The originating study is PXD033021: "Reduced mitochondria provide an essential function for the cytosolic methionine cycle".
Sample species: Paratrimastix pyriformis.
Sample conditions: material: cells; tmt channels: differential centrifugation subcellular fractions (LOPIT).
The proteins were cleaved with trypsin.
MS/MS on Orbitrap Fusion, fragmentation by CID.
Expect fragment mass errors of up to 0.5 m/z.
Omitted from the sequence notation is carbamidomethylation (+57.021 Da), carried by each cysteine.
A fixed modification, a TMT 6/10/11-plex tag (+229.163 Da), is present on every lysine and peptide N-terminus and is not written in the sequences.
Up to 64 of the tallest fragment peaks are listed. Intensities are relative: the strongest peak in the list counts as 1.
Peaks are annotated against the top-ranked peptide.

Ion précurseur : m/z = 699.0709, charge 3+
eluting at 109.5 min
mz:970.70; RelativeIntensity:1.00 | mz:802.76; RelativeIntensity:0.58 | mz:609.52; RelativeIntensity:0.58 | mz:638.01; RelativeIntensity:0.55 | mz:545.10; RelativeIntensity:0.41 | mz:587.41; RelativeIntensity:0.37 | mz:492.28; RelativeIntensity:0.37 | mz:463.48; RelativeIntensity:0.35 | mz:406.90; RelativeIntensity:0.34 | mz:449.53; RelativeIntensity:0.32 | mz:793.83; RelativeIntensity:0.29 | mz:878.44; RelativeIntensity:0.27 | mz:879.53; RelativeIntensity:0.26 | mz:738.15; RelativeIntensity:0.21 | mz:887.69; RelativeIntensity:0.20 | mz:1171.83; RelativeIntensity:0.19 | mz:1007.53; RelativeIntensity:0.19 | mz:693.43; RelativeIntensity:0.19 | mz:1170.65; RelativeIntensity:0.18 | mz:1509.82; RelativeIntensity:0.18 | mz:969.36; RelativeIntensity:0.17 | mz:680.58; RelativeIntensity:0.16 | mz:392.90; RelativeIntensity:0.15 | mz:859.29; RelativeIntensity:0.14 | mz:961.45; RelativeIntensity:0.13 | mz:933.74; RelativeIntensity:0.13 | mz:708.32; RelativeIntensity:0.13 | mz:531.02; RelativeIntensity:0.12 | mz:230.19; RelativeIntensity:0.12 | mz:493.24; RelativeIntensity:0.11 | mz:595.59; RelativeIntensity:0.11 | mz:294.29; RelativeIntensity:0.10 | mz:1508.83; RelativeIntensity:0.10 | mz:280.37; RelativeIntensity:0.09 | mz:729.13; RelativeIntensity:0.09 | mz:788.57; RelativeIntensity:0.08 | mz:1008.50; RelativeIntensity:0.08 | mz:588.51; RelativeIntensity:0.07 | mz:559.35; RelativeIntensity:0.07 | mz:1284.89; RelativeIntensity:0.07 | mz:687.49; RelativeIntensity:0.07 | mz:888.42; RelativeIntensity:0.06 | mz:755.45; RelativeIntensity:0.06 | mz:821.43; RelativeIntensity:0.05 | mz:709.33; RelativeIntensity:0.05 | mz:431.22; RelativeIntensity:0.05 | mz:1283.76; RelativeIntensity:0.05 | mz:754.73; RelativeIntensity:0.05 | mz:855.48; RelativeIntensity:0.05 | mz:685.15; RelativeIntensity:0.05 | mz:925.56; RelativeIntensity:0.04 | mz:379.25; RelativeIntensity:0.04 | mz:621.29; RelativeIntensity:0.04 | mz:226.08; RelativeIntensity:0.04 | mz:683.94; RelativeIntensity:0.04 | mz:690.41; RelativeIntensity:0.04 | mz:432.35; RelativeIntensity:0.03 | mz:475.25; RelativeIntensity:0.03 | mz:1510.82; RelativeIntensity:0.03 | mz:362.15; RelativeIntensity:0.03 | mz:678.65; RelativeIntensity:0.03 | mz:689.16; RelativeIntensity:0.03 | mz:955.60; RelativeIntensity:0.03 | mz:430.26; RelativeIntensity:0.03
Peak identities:
- 379.25: y3
- 492.28: y4
- 621.29: y5
- 708.32: y6
- 821.43: y7
- 878.44: y8
- 1007.53: y9
- 1170.65: y10
- 1283.76: y11
- 1508.83: y13
- 754.73: y13++
- 587.41: b1
- 294.29: b1++
- 406.90: b3++
- 925.56: b4
- 463.48: b4++
- 545.10: b5++
- 609.52: b6++
- 638.01: b7++
- 738.15: b9++
- 802.76: b10++
- 859.29: b11++
- 887.69: b12++
- 961.45: b13++
- 362.15: y3-NH3
- 475.25: y4-NH3
- 690.41: y6-H2O
- 729.13: b9-H2O++
- 559.35: a1
- 693.43: precursor-H2O+++
- 493.24: y4 M+1
- 588.51: b1 M+1
- 709.33: y6 M+1
- 1008.50: y9 M+1
Best match: KPQIYEGLSEIGFR [99%]
PTMs: only the fixed ones; Elemental formula: C91[13C]8H157N21[15N]2O26; Share of listed intensity explained: 61%; Cleavages seen: 12 of 13; Protein's organism: Paratrimastix pyriformis; Measured neutral mass: 2094.191 Da